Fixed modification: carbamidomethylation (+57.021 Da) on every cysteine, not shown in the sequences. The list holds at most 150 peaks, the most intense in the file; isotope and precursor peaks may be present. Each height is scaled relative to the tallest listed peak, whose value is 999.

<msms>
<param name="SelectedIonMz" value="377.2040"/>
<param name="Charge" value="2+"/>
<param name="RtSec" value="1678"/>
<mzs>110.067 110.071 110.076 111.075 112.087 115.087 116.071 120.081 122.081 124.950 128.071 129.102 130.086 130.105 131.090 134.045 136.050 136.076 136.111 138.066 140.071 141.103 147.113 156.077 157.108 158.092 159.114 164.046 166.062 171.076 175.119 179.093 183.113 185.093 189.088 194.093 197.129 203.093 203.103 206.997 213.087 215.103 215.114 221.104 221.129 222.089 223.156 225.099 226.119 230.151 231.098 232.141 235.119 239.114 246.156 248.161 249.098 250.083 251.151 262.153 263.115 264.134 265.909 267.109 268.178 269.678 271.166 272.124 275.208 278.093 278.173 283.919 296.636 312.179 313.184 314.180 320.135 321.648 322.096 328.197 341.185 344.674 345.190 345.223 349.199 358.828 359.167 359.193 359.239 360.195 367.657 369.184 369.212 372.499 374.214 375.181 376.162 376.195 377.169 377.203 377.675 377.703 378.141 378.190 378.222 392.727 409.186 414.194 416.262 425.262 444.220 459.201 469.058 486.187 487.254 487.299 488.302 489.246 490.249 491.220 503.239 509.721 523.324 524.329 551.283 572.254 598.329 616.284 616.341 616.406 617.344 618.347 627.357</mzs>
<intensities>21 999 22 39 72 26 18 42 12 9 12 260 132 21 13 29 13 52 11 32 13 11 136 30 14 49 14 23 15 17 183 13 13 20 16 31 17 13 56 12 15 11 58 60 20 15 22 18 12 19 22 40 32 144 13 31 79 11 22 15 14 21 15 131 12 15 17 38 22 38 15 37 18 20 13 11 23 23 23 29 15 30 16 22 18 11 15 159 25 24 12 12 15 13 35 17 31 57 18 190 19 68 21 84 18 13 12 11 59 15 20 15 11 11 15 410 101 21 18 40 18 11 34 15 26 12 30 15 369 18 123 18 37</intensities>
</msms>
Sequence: HEIAAGR, 60%; alternatively EHIAAGR, 15%; alternatively another sequence or form, 25%
Two adjacent residues could be the other way round.
Peaks accounted for for the leading candidate: 110.071 imm(H); 111.075 imm(H) M+1; 112.087 imm(R-NH3); 157.108 y1-H2O; 158.092 y1-NH3; 175.119 y1; 215.114 y2-NH3; 226.119 b4(2+); 232.141 y2; 239.114 a2; 249.098 b2-H2O; 267.109 b2; 313.184 int IAAG; 374.214 y4; 377.203 prec(2+); 377.703 prec(2+) M+1; 487.299 y5; 488.302 y5 M+1; 598.329 y6-H2O; 616.341 y6; 617.344 y6 M+1; 618.347 y6 M+2

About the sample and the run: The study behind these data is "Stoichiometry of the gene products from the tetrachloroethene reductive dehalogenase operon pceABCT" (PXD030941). Taxon: Dehalobacter restrictus. Protein digestion was performed with trypsin. The measurements used Orbitrap Exploris 480 as the mass spectrometer and HCD for fragmentation.